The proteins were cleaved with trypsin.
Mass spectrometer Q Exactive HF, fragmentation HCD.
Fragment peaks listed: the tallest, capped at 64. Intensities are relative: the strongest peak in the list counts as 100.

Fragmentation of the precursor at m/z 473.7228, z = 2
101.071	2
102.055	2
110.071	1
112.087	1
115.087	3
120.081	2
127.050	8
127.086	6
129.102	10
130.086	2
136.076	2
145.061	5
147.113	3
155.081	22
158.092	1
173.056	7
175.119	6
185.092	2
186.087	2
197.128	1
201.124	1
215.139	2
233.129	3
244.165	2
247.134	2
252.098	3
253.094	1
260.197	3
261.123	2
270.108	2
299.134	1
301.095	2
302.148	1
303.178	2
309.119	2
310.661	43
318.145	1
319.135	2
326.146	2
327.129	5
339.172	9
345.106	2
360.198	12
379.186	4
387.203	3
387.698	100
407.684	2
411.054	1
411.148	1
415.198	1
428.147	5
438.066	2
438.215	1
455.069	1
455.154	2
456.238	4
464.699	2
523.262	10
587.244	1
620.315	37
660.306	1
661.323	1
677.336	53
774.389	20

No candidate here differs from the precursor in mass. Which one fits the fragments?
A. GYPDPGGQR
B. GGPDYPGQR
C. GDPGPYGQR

Option C.

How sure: 0.99
Interpreted peaks: imm Q 101.071, imm R-NH3 112.087, int. PG-CO 127.086, imm Y 136.076, a2+ 145.061, int. PG 155.081, y1-NH3+ 158.092, b2+ 173.056, y1+ 175.119, int. GQ 186.087, int. PY-CO 233.129, b3-H2O+ 252.098, int. PY 261.123, b3+ 270.108, a4+ 299.134, y5-NH3++ 302.148, y2+ 303.178, b4-H2O+ 309.119, y5++ 310.661, int. GPY 318.145, b4+ 327.129, y6++ 339.172, y3+ 360.198, y7-NH3++ 379.186, y7++ 387.698, int. PGPY 415.198, y4+ 523.262, b6+ 587.244, y5+ 620.315, y6-NH3+ 660.306, y6+ 677.336, y7+ 774.389